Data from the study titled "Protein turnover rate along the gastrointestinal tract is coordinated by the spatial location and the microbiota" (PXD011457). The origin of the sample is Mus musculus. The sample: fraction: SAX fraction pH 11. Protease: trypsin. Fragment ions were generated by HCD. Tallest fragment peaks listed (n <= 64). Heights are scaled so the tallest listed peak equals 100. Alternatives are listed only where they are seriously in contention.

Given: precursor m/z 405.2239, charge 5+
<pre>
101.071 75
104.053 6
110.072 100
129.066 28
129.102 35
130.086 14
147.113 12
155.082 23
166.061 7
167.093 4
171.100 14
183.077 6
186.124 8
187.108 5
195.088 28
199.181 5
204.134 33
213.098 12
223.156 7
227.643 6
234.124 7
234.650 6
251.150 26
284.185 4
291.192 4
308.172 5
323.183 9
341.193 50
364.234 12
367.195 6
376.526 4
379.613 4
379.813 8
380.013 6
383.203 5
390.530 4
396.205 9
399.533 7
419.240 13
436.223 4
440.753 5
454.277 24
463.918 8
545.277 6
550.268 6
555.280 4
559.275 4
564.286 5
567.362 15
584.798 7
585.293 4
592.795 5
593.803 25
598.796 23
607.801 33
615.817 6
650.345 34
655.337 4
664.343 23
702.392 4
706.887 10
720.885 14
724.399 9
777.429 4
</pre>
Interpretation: GAPERILDRC[Carbamidomethyl]SSILLHGK
Estimated confidence: good, 90%
Modifications: carbamidomethylation on C10; Elemental formula: C86H148N28O26S; Error: -0.4 ppm; Backbone bonds with an ion: 7 of 17; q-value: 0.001; Species: Mus musculus; Neutral mass: 2021.083 Da; Order taken from the database: G1-A2, P3-C10, S11-I13
Ion assignments:
101.07  a2
110.07  imm. H
129.07  b2
129.10  y1-H2O
130.09  y1-NH3
147.11  y1
167.09  internal HG-CO
171.10  y3²⁺
186.12  y2-H2O
187.11  y2-NH3
195.09  internal HG
204.13  y2
223.16  internal LH-CO
227.64  y4²⁺
251.15  internal LH
284.19  y5²⁺
308.17  internal LHG
323.18  y3-H2O
341.19  y3
364.23  internal LLH
379.61  y16⁵⁺
379.81  y16⁵⁺ 13C
380.01  y16⁵⁺ 13C2
383.20  internal PER
454.28  y4
567.36  y5
584.80  b10²⁺
724.40  internal PERILD